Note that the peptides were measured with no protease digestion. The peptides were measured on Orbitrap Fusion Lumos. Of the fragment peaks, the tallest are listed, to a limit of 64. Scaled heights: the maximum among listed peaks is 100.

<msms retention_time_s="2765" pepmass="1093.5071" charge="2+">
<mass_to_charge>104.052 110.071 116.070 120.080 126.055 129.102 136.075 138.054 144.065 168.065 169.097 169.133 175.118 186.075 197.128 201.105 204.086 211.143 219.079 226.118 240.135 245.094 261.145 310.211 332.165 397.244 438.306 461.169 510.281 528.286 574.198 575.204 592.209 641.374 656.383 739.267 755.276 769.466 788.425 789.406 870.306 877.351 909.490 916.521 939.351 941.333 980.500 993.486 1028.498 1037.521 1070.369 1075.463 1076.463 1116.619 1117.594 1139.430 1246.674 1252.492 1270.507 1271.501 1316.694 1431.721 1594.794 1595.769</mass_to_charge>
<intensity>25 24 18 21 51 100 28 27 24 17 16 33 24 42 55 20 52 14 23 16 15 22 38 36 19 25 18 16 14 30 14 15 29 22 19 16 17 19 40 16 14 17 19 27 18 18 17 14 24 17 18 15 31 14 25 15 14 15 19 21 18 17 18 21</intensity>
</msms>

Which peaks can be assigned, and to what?
788.425 -> y(7), 261.145 -> y(2), 310.211 -> internal PVI, 528.286 -> internal PVISM, 592.209 -> b(5), 136.075 -> Imm-Y, 916.521 -> y(8), 397.244 -> internal PVIS, 104.052 -> Imm-M, 245.094 -> b(2), 1271.501 -> b(11) M+1, 332.165 -> internal ISM, 1270.507 -> b(11), 438.306 -> internal LKPV, 1070.369 -> b(9), 1594.794 -> y(14), 941.333 -> b(8), 1316.694 -> y(12), 1431.721 -> y(13), 755.276 -> b(6), 789.406 -> y(14)-NH3^2+, 1252.492 -> b(11)-H2O, 1116.619 -> y(10), 870.306 -> b(7), 574.198 -> b(5)-H2O

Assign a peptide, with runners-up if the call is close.
M[Oxidation]PMSEYDAESLKPVISMIE [90%] or MPM[Oxidation]SEYDAESLKPVISMIE [5%]

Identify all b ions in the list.
b2, b5, b6, b7, b8, b9 and b11.

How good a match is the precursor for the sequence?
Against the calculated m/z of 1093.5069, the error is +0.2 ppm.

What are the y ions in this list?
y2, y7, y8, y10, y12, y13 and y14.